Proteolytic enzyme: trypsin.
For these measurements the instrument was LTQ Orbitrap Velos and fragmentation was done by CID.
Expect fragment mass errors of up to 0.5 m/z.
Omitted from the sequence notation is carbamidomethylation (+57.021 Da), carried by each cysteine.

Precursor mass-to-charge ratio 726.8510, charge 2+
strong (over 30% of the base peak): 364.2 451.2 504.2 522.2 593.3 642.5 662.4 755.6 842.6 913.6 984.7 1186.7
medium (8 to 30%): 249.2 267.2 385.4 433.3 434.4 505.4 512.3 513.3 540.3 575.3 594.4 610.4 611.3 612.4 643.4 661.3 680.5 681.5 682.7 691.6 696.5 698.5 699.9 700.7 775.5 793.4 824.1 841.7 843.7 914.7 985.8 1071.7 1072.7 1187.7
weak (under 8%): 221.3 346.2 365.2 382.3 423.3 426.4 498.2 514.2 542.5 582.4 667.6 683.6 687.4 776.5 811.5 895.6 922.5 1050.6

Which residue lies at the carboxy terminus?
R, arginine.

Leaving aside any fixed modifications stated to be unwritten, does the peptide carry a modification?
Yes, the peptide bears a heavy SILAC label on R13.

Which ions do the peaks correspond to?
y3+: 385.4
y4+: 513.3
y5+: 642.5
y6+: 755.6
y7+: 842.6
y8+: 913.6
y9+: 984.7
y10+: 1071.7
y11+: 1186.7
y12++: 662.4
b2+: 267.2
b3+: 382.3
b5+: 540.3
b6+: 611.3
b8+: 811.5
y8-H2O+: 895.6
b2-H2O+: 249.2
b3-H2O+: 364.2
b4-H2O+: 451.2
b6-H2O+: 593.3
b8-H2O+: 793.4
b9-H2O+: 922.5
b10-H2O+: 1050.6
a5+: 512.3
y4+ M+1: 514.2
b6-H2O+ M+1: 594.4
b6+ M+1: 612.4
y5+ M+1: 643.4
y7+ M+1: 843.7
y8+ M+1: 914.7
y9+ M+1: 985.8
y10+ M+1: 1072.7
y11+ M+1: 1187.7

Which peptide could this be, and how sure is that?
#1 EHDSAASLEQSLR[Label:13C(6)15N(4)]: 99%

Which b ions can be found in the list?
b2, b3, b5, b6 and b8.

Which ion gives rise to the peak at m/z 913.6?
The signal at m/z 913.6 is annotated y8+: the last 8 residues (ASLEQSLR), charge 1+.

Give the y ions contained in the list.
y3, y4, y5, y6, y7, y8, y9, y10, y11 and y12.

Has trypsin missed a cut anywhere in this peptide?
There are none.